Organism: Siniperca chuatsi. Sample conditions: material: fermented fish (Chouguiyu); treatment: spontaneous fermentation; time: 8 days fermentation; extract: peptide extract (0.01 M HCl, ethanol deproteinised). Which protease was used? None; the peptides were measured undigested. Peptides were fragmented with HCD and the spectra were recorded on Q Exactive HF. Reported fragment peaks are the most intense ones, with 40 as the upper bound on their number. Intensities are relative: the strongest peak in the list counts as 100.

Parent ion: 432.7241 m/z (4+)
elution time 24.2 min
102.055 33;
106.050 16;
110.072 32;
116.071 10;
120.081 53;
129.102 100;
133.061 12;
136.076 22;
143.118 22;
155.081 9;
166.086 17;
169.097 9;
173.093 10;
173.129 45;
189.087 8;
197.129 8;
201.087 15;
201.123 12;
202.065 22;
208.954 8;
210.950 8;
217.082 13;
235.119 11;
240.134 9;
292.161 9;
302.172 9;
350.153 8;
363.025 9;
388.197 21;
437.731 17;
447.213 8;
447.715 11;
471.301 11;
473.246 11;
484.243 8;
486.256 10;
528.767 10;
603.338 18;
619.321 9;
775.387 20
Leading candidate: VKEEPAEAVGDWRKN
Conf.: firm
Precursor error: +2.0 ppm
Bond coverage: 7 of 14
Source protein: Troponin I (B9VJM2)
Position in protein: 143-157
Measured neutral mass: 1726.867 Da
Stretches of unproven order: V1-E4, A6-E7, G10-D11, W12-K14
Ion assignments: 102.055 imm E | 388.197 y_6 2+ | 775.387 y_6 | 603.338 y_4 | 437.731 y_7 2+ | 133.061 y_1 | 473.246 y_8 2+ | 235.119 b_4-NH3 2+ | 528.767 y_9-H2O 2+ | 486.256 b_4 | 292.161 b_5 2+ | 302.172 y_4 2+ | 484.243 internal-KEEP